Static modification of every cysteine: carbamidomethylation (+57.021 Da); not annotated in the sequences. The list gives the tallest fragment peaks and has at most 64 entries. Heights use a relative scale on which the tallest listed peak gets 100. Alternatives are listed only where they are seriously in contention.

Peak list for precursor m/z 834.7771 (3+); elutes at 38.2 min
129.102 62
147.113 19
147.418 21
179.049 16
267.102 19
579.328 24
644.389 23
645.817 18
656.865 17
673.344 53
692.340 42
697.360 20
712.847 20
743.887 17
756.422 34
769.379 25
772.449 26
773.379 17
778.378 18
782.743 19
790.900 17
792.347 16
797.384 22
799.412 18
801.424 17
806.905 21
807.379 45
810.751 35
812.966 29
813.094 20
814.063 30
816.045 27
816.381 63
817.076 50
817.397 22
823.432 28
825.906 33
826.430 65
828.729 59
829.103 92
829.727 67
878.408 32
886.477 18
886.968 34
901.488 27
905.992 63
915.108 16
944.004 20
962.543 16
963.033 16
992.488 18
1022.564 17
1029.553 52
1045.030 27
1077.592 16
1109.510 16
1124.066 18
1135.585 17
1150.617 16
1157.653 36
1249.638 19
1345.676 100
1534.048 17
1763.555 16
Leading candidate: VRQFLQEQKPGSLIADIGCGTGK (near certain, 99%)
PTMs: only the fixed ones
Elemental formula: C108H180N32O34S
Monoisotopic mass: 2501.3060 Da
Precursor mass error: +1.4 ppm
Explained intensity: 42%
Backbone bonds with an ion: 12 of 22
Residues the ladder does not order: V1-R2, Q3-L5, P10-L13, G18-G22
Peak identities: 147.113 -> y1 +K | 692.340 -> y7 | 807.379 -> y8 +D | 878.408 -> y9 +A | 1345.676 -> y14 | 673.344 -> y14^2+ | 801.424 -> y16^2+ +QK | 1124.066 -> y21^2+ | 644.389 -> b5 | 772.449 -> b6 +Q | 901.488 -> b7 +E | 1029.553 -> b8 +Q | 1157.653 -> b9 +K | 579.328 -> b9^2+ | 756.422 -> b13^2+ | 812.966 -> b14^2+ +I | 905.992 -> b16^2+ +AD | 962.543 -> b17^2+ +I | 129.102 -> y1-H2O | 829.103 -> prec-NH3^3+

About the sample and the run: Experimental condition: run type: standard. Fragmented by HCD. Origin: chemical peptide synthesis.